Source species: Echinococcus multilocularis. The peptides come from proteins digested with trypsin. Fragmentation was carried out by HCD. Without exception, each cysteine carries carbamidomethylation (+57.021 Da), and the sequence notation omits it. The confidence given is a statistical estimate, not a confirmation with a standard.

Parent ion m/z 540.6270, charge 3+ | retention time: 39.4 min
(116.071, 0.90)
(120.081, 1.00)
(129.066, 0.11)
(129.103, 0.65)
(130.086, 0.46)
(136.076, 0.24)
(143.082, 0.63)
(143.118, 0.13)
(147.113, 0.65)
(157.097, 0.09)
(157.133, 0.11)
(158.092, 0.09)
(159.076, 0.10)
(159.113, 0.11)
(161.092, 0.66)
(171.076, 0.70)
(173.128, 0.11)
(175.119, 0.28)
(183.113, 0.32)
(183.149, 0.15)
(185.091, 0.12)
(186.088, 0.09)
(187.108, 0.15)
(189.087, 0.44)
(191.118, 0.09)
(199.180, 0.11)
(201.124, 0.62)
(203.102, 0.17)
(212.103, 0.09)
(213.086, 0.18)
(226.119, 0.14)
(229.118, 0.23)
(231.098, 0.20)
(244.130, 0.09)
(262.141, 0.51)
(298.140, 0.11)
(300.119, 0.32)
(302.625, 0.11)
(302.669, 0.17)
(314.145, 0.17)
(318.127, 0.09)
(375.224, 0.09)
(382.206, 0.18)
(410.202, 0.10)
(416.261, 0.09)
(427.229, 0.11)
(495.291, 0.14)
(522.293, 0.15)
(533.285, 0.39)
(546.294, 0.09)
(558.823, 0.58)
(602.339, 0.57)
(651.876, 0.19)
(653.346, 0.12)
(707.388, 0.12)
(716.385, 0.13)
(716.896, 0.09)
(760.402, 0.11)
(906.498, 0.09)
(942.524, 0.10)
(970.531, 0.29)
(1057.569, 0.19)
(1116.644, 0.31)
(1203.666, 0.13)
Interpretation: STEVSPLLRDFLDK 99%
PTMs: none
Formula: C72H118N18O24
Precursor error: +1.6 ppm
Share of listed intensity explained: 60%
Bond coverage: 9 of 13
Protein: non-specific serine/threonine protein kinase (EmuJ_001181300, A0A068XU77)
Location: 421-434
Taxon: Echinococcus multilocularis
Observed mass: 1618.859 Da
Assignments:
  120.081 imm. F
  129.103 y1-H2O
  130.086 y1-NH3
  147.113 y1
  157.097 internal-SP-CO
  159.113 internal-VS-CO
  161.092 a2
  171.076 b2-H2O
  185.091 internal-SP
  187.108 internal-VS
  189.087 b2
  201.124 internal-EV-CO
  203.102 internal-TE-CO
  213.086 internal-TE-H2O
  229.118 internal-EV
  231.098 internal-TE
  244.130 y2-H2O
  262.141 y2
  300.119 b3-H2O
  318.127 b3
  375.224 y3
  522.293 y4
  558.823 y9²⁺
  602.339 y10²⁺
  651.876 y11²⁺
  707.388 y12-H2O²⁺
  906.498 y7
  1116.644 y9
  1203.666 y10